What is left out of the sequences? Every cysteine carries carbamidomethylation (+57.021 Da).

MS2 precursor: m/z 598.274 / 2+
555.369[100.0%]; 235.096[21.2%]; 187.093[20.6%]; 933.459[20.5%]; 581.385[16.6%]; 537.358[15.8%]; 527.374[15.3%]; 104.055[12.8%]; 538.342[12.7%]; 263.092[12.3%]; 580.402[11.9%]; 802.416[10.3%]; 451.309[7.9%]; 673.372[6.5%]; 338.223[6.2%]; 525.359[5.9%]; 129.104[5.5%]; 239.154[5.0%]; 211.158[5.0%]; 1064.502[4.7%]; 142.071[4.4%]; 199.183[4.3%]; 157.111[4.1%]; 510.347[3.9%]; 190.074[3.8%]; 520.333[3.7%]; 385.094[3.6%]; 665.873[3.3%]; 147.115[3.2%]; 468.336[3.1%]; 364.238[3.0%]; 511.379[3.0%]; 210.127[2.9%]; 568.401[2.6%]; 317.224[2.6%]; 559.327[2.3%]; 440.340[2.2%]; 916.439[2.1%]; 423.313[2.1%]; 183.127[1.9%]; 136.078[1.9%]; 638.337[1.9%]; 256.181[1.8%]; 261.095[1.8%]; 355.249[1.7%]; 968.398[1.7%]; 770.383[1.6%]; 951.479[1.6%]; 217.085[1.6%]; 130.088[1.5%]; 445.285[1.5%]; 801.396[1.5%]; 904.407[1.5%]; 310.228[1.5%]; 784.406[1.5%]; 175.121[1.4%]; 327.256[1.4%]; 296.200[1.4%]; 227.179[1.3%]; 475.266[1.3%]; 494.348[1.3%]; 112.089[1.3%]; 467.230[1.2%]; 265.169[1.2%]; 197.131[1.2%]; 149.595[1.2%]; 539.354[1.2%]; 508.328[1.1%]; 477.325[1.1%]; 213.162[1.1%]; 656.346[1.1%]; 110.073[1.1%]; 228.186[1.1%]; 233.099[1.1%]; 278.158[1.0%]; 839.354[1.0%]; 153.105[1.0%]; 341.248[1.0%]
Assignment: MMMENNQGLK
Estimated confidence: 99%
Formula: C47H82N14O16S3 | Calculated monoisotopic mass: 1194.5195 Da | Explained intensity: 26% | Bonds covered: 8 of 9 | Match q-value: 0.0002 | Observed mass: 1194.533 Da
Peak annotations:
y1: 147.115
y3: 317.224
y4: 445.285
y5: 559.327
y6: 673.372
y7: 802.416
y8: 933.459
y8^2: 467.230
y9: 1064.502
b2: 263.092
y1-H2O: 129.104
y1-NH3: 130.088
y6-NH3: 656.346
y7-H2O: 784.406
y8-NH3: 916.439
a2: 235.096
immonium M: 104.055

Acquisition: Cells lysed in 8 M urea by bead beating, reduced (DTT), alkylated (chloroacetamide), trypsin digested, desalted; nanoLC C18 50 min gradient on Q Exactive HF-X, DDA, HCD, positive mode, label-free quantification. Sample conditions: material: bacterial cells; medium: meat simulation medium; time: exponential growth phase. The proteins underwent trypsin digestion. MS2 spectra: HCD, acquired on Q Exactive HF-X.